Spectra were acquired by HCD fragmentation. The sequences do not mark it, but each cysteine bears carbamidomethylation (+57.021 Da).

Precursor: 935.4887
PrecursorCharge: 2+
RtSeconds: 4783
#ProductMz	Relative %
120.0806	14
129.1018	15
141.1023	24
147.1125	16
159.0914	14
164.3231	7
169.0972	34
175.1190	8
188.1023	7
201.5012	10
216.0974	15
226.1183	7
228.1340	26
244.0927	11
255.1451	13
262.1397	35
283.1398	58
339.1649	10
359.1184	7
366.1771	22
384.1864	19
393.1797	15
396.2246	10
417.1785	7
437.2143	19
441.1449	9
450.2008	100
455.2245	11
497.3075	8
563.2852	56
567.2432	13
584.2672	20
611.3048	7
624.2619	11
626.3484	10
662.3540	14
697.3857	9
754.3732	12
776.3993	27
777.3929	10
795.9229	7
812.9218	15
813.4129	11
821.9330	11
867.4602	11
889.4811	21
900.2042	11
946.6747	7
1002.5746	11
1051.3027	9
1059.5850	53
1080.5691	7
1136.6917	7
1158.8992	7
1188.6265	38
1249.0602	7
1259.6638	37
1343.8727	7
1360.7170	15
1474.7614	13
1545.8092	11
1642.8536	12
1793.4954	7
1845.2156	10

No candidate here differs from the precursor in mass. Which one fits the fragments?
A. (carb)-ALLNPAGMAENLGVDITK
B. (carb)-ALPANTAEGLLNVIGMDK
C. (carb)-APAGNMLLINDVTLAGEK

B. b and y ions matched to peaks: 5 for A, 19 for B and 3 for C.

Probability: 99%
Ions assigned: y1-H2O 129.1018, internal PA-CO 141.1023, y1 147.1125, internal PA 169.0972, internal NT-CO 188.1023, internal NT 216.0974, b2 228.1340, y2 262.1397, internal PAN 283.1398, internal PANT 384.1864, y3 393.1797, b4 396.2246, internal IGMD 417.1785, y4 450.2008, internal PANTA 455.2245, y5 563.2852, internal PANTAE 584.2672, y6 662.3540, y7 776.3993, y16-H2O++ 812.9218, y16-NH3++ 813.4129, y16++ 821.9330, y8 889.4811, y9 1002.5746, y10 1059.5850, y11 1188.6265, y12 1259.6638, y13 1360.7170, y14 1474.7614, y15 1545.8092, y16 1642.8536